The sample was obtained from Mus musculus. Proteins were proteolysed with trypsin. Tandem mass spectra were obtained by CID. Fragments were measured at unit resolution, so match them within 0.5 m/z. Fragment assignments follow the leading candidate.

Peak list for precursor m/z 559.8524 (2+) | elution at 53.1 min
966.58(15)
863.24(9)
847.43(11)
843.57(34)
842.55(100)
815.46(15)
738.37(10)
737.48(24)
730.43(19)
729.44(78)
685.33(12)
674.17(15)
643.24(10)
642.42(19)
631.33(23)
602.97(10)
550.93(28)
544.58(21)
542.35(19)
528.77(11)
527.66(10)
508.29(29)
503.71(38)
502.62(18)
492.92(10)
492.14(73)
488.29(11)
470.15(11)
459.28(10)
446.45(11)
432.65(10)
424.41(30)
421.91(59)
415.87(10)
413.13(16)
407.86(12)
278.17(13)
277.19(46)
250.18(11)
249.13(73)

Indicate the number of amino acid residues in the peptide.
9 residues in total.

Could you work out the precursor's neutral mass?
From (m/z − 1.00728) × 2 we get 1117.690 Da.

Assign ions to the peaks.
y4	508.29
y5 +K(+6)	642.42
y6 +S	729.44
y7 +L	842.55
y7^2+	421.91
y8^2+ +Y	503.71
b2 +LY	277.19
b8	966.58
b4-H2O	459.28
a2	249.13
p-H2O^2+	550.93
y5 13C	643.24
y6 13C	730.43
y7 13C	843.57

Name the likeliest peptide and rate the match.
1. LYLSK(+6)NQLK(+6) - 0.99

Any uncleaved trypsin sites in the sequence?
No missed sites.

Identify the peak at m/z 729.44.
m/z 729.44 represents y6, namely the last 6 residues (SKNQLK), charge 1+.

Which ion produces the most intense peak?
The ion y7 accounts for m/z 842.55: the last 7 residues (LSKNQLK), charge 1+.